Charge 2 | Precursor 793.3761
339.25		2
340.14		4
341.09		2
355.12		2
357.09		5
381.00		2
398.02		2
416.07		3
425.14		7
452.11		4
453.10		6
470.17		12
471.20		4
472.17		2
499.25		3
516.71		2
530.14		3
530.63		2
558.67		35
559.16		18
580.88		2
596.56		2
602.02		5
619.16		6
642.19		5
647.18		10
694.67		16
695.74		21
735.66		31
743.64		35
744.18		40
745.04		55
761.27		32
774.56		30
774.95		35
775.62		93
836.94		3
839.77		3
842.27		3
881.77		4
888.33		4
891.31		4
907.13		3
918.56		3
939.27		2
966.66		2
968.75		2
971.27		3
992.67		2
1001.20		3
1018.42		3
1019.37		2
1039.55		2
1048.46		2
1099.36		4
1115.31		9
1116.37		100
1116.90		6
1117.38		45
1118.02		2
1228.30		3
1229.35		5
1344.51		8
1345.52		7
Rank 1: QIDIPNEENNNASK
ID confidence: 90%
Theoretical neutral mass: 1584.7380 Da
Error: -0.2 ppm
Share of listed intensity explained: 25%
Protein: Protein SCP160 (SCP160, P06105)
Residues: 667-680
Organism: Saccharomyces cerevisiae
Residues the ladder does not order: Q1-I2, P5-E8, N9-K14
Peak annotations: 340.14 b3-NH3; 357.09 b3; 452.11 b4-H2O; 470.17 b4; 471.20 b4 13C; 558.67 y10^2+; 647.18 y6; 888.33 y8-NH3; 939.27 b8; 1099.36 y10-NH3; 1116.37 y10; 1344.51 y12; 1345.52 y12 13C

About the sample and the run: Sample from Saccharomyces cerevisiae. Recorded for this sample: material: Rad3-protein A immunoprecipitate (TFIIH) from whole-cell extract; medium: CSM minus leucine; extract: IgG pull-down, TEV elution, trypsin digest. Digest: trypsin. Mass spectrometer used: Orbitrap Eclipse. Fragment masses are of low resolution, good to about 0.5 m/z.